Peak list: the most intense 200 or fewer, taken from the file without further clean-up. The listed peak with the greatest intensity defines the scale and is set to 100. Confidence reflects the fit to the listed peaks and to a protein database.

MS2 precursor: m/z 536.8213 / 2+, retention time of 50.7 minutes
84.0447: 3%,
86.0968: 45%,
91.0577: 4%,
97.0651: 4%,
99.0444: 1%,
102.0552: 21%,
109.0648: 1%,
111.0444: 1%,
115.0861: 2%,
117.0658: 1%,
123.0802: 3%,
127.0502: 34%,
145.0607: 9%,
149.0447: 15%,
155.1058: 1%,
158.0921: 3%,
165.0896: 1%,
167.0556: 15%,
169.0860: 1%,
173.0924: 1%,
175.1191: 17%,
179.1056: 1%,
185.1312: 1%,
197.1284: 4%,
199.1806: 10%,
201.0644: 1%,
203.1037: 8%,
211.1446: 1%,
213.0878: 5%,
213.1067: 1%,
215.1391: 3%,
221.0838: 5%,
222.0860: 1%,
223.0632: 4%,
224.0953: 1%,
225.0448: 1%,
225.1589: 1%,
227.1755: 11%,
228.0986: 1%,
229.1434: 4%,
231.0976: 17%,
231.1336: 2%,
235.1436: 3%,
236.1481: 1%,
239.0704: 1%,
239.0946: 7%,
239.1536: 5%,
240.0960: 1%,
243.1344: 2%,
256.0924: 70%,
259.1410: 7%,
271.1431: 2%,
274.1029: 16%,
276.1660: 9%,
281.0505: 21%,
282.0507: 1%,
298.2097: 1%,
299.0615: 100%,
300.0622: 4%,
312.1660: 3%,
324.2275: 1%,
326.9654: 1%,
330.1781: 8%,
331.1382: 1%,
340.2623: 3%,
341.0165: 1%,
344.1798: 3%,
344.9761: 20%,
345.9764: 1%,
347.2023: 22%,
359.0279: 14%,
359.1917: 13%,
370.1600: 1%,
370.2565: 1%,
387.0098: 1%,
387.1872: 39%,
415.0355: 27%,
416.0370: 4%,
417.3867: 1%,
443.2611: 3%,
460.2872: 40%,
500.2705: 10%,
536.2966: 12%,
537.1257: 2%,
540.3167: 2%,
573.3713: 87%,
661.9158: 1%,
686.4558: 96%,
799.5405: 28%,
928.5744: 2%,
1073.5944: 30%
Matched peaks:
- y1 +R, 175.1191
- y2 +T, 276.1660
- y3 +A, 347.2023
- y4 +L, 460.2872
- y5 +I, 573.3713
- y6 +I, 686.4558
- y7 +I, 799.5405
- y8 +E, 928.5744
- b1 +[+43.0058]-T, 145.0607
- b2 +E, 274.1029
- b3 +I, 387.1872
- b4 +I, 500.2705
- y1-NH3, 158.0921
- y2-NH3, 259.1410
- y3-NH3, 330.1781
- y4-NH3, 443.2611
- b2-H2O, 256.0924
- a1, 117.0658
- a3, 359.1917
- internal-AT, 173.0924
- internal-II-CO, 199.1806
- internal-EI-CO, 215.1391
- internal-II, 227.1755
- internal-EI, 243.1344
- internal-ILA, 298.2097
- immonium E-H2O, 84.0447
- immonium L/I, 86.0968
- immonium E, 102.0552
Proposed peptides:
1. [+43.0058]-TEIIILATR	90%
Calculated mass: 1071.6288 Da
Error: -0.7 ppm
Explained intensity: 58%
Bonds covered: 8 of 8
Protein's organism: Mus musculus
Neutral mass: 1071.628 Da

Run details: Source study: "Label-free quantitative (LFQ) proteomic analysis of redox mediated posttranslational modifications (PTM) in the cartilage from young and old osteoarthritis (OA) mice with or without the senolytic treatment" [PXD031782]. Sample species: Mus musculus. Conditions of this sample: strain: C57BL/6; material: knee joint cartilage; health: osteoarthritis (anterior cruciate ligament transection). The enzyme used for digestion was trypsin. Instrument | Q Exactive HF.